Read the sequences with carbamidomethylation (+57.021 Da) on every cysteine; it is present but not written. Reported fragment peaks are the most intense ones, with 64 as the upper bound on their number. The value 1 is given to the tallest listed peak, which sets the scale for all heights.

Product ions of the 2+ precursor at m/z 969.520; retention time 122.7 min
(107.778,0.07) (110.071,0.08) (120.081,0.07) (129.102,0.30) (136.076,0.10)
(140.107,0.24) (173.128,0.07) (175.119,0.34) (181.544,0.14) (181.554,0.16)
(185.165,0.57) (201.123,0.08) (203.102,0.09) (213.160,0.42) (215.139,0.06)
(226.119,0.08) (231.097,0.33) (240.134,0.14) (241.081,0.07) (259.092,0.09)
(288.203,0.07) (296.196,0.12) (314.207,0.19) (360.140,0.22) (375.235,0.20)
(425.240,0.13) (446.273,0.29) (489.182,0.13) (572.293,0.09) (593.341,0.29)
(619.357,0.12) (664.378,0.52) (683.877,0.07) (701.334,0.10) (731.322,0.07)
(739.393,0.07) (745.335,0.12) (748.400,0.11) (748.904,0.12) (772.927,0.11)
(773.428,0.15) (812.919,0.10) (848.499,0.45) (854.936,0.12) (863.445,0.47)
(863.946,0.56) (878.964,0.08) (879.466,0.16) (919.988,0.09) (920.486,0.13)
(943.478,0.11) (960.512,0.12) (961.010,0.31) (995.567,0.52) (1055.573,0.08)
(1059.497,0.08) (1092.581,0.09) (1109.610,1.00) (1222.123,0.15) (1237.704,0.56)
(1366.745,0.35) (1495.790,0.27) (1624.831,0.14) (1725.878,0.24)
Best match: VITEEEKNFK(prop)AFASLR - 0.90
PTMs: propionylation on K10; Calculated monoisotopic mass: 1937.0258 Da; Explained intensity: 82%; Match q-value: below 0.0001; Protein match: Large ribosomal subunit protein eL13 (RPL13, P26373); Protein's organism: Homo sapiens; Measured neutral mass: 1937.025 Da
Peak identities: y9 = 1109.610 | a2 = 185.165 | y14(2+) M+1 = 863.946 | y10 = 1237.704 | y6 = 664.378 | y8 = 995.567 | y14(2+) = 863.445 | y7 = 848.499 | b2 = 213.160 | y11 = 1366.745 | y1 = 175.119 | internal-TE = 231.097 | p-NH3(2+) = 961.010 | y4 = 446.273 | y5 = 593.341 | y12 = 1495.790 | y14 = 1725.878 | internal-TEE = 360.140 | y3 = 375.235 | b3 = 314.207 | y13 = 1624.831 | internal-TEEE = 489.182 | y15(2+) M+1 = 920.486 | b4-H2O = 425.240 | p-H2O(2+) = 960.512 | y14-NH3(2+) = 854.936 | y12(2+) M+1 = 748.904 | b3-H2O = 296.196 | y10(2+) = 619.357 | y12(2+) = 748.400 | b8 = 943.478 | y13(2+) = 812.919 | b6 = 701.334 | internal-EE = 259.092 | y9-NH3 = 1092.581 | y15(2+) = 919.988 | b5 = 572.293 | internal-TE-CO = 203.102 | internal-SL = 201.123 | immonium F = 120.081 | internal-SL-CO = 173.128 | y11(2+) = 683.877 | internal-EE-H2O = 241.081 | y12-H2O(2+) = 739.393 | y2 = 288.203 | internal-IT = 215.139

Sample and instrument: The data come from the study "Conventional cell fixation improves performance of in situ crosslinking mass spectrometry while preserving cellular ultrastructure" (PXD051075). Species in the dataset: Escherichia coli and Homo sapiens. The sample: strain: A549; material: cells; treatment: 4% formaldehyde fixation; dose: 1 mM labeling reagent; time: 30 min labeling; medium: Ham's F-12K with 10% FBS. Digestion was done with trypsin. For these measurements the instrument was Orbitrap Eclipse and fragmentation was done by HCD.